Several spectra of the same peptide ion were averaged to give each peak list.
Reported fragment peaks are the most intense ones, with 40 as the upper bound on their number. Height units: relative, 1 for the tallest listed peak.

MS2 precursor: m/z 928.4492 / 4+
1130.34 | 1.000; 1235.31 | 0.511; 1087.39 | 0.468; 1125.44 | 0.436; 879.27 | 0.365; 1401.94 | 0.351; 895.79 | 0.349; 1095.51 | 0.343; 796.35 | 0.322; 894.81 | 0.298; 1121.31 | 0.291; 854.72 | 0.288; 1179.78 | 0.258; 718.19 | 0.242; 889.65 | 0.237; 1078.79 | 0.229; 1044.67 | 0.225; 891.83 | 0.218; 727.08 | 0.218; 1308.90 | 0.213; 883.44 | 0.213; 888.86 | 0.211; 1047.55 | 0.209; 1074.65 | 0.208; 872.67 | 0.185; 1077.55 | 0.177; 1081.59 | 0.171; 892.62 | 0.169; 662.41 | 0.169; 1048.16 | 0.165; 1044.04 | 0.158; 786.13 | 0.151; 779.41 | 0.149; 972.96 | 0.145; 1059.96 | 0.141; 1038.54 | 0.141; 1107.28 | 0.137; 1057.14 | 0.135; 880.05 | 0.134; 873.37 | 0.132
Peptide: KVEYDEKTPLEEFVTSESFPLFGEINTENYR, high, 90%
Modifications: none
Calculated monoisotopic mass: 3709.7676 Da
Matched intensity: 50%
Bond coverage: 9 of 30
Peak labels: 727.08 is y12(2+), 779.41 is y6-NH3, 796.35 is y6, 854.72 is b14(2+), 1038.54 is y8, 1047.55 is b18-H2O(2+), 1077.55 is y9-H2O, 1087.39 is b28(3+), 1095.51 is y9, 1125.44 is y19(2+) or b29(3+), 1130.34 is b19(2+), 1179.78 is b30(3+), 1235.31 is b21(2+), 1308.90 is b22(2+), 1401.94 is b24(2+)

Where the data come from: Sample source (organism): Plasmodium falciparum. These are CID spectra. The fragment scans are low resolution (about ±0.5 m/z).